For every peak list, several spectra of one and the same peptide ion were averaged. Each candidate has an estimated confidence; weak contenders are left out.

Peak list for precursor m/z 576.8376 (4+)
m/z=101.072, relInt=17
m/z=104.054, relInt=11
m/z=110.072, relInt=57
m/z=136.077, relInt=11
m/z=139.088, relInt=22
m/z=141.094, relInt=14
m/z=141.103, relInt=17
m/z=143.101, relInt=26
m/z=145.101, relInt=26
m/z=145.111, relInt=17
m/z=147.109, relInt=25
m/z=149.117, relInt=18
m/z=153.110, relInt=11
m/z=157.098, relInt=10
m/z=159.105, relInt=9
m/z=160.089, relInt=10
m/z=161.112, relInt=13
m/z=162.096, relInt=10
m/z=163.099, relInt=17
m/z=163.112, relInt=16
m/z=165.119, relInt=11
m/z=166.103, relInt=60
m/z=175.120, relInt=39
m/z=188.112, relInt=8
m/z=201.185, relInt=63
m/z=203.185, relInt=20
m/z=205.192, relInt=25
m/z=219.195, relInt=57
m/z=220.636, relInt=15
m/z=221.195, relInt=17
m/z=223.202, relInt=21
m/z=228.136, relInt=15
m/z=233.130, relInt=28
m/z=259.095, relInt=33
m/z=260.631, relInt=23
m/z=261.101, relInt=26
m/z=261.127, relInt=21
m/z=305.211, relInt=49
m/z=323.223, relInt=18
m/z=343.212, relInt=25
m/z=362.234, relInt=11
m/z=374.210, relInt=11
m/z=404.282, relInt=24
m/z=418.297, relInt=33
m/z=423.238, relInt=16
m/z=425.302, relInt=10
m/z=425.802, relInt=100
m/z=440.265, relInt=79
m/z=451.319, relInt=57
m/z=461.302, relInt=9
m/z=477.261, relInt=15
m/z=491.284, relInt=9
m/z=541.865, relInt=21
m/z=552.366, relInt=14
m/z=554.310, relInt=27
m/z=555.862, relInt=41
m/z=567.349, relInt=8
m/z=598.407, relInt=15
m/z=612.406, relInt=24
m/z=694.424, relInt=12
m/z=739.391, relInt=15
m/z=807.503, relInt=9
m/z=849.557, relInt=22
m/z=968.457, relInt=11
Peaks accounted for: y1 +R = 175.120 | y3 +PA = 343.212 | y4 +P = 440.265 | y4²⁺ = 220.636 | y5 +N = 554.310 | y7 +GQ = 739.391 | y9 +NN(deam) = 968.457 | b1 +(itraq8)-I = 418.297 | b2²⁺ +K(itraq8) = 425.802 | b4²⁺ +PY = 555.862 | b5²⁺ +L = 612.406 | y4-NH3 = 423.238 | internal PYL = 374.210 | immonium Q = 101.072 | immonium Y = 136.077 | intact tag = 305.211
Best candidate: (itraq8)-IK(itraq8)PYLLNN(deam)GQNPPAR (medium); (itraq8)-IK(itraq8)PYLLN(deam)NGQNPPAR (very low)
Protein match: Succinate dehydrogenase iron-sulfur subunit (sdhB, P07014)
Organism: Escherichia coli

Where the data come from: The material is from Escherichia coli. Fragmentation was carried out by HCD.